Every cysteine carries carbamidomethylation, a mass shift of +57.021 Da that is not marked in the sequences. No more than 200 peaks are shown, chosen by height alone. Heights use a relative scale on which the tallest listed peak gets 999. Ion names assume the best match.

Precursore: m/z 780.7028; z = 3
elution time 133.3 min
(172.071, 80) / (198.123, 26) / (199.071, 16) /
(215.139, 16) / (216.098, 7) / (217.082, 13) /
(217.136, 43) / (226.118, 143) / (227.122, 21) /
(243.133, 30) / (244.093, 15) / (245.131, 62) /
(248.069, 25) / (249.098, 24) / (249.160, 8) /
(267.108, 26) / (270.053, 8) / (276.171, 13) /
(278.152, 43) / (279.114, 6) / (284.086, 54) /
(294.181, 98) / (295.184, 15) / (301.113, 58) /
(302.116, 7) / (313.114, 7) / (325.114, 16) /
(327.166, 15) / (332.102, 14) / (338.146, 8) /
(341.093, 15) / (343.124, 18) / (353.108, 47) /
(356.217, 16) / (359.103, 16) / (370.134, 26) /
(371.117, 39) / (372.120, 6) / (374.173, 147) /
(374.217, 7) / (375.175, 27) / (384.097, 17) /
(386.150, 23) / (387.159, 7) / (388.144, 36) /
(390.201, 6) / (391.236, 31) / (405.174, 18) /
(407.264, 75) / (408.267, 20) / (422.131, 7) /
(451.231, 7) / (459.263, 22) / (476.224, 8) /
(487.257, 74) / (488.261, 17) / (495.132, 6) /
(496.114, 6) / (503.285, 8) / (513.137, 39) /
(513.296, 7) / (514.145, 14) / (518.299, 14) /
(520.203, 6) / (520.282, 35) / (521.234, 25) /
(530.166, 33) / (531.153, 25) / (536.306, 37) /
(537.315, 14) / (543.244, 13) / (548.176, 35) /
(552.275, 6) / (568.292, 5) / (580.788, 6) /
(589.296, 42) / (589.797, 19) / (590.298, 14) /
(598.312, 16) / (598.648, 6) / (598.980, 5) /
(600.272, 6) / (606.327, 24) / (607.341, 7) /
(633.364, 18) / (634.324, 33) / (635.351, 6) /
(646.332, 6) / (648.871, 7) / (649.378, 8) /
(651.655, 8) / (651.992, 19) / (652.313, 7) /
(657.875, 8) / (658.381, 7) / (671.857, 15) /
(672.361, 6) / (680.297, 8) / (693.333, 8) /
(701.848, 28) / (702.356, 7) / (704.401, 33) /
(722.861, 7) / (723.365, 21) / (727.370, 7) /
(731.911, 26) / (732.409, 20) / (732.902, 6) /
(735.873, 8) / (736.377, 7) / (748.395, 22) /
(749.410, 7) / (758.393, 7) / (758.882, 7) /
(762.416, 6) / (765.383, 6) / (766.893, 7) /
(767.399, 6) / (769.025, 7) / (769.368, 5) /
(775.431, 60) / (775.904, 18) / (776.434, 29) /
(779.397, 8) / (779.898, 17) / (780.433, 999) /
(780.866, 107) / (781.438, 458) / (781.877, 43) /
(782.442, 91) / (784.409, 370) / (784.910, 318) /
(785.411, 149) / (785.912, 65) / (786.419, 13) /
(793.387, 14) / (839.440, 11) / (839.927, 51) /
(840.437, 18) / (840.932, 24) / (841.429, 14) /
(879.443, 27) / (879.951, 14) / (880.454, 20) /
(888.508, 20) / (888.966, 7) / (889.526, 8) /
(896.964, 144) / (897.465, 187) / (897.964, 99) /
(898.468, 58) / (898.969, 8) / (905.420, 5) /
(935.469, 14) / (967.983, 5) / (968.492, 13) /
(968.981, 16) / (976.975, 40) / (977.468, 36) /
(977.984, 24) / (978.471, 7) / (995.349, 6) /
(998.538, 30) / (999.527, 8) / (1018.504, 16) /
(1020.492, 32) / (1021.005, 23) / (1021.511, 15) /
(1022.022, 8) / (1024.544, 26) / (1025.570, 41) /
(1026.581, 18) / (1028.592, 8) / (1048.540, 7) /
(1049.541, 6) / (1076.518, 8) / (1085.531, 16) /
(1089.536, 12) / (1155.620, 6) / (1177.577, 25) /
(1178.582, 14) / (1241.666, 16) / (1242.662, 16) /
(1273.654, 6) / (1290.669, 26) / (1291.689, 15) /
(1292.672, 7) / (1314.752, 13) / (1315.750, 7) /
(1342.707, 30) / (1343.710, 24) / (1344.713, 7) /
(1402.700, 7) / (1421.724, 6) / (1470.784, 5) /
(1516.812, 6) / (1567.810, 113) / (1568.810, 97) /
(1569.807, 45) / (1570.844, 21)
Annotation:
278.152  y2
391.236  y3
520.282  y4
633.364  y5
704.401  y6
775.431  y7
888.508  y8
1025.570  y9
513.296  y9++
1241.666  y11
1342.707  y12
671.857  y12++
1470.784  y13
735.873  y13++
1567.810  y14
784.409  y14++
896.964  y16++
976.975  y17++
1020.492  y18++
172.071  b2
301.113  b3
388.144  b4
548.176  b5
727.370  y13-NH3++
775.904  y14-NH3++
839.440  y15-H2O++
839.927  y15-NH3++
967.983  y17-H2O++
1076.518  y19-NH3++
284.086  b3-NH3
370.134  b4-H2O
371.117  b4-NH3
530.166  b5-H2O
531.153  b5-NH3
198.123  int(PQ-CO)
199.071  int(ES-H2O)
215.139  int(IE-CO)
216.098  int(NE-CO)
217.082  int(ES)
217.136  int(IM-CO)
226.118  int(PQ)
243.133  int(IE)
244.093  int(NE)
245.131  int(IM)
248.069  int(SC)
249.098  int(EH-H2O)
267.108  int(EH)
327.166  int(PQT)
356.217  int(IEI)
374.173  int(EIM)
386.150  int(CPQ)
451.231  int(PQPQ)
487.257  int(IEIM)
552.275  int(PQPQT)
680.297  int(PQTSEH)
227.122  int(PQ) iso1
302.116  b3 iso1
372.120  b4-NH3 iso1
375.175  int(EIM) iso1
488.261  int(IEIM) iso1
672.361  y12++ iso1
736.377  y13++ iso1
776.434  y7 iso1
784.910  y14++ iso1
785.411  y14++ iso2
785.912  y14++ iso3
897.465  y16++ iso1
897.964  y16++ iso2
898.468  y16++ iso3
977.468  y17++ iso1
1026.581  y9 iso1
1242.662  y11 iso1
1343.710  y12 iso1
1344.713  y12 iso2
1568.810  y14 iso1
1569.807  y14 iso2
Match: GNESCPQPQTSEHLAAIEIMK
Est. probability: 0.99
Modified residues: only the fixed ones | Molecular formula: C97H158N28O35S2 | Monoisotopic mass: 2339.0886 Da | Explained intensity: 51% | Backbone bonds with an ion: 16 of 20 | Measured neutral mass: 2339.087 Da | Order not shown by the fragments: G1-N2, P6-Q7, S11-E12, M20-K21

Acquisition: This sample is of Homo sapiens origin. Experimental condition: strain: K562; treatment: none (nuclear proteome); extract: nuclear extract, FASP digest; method: label-free, SAX fractionation; fraction: SAX pH 8. The data were collected using HCD fragmentation.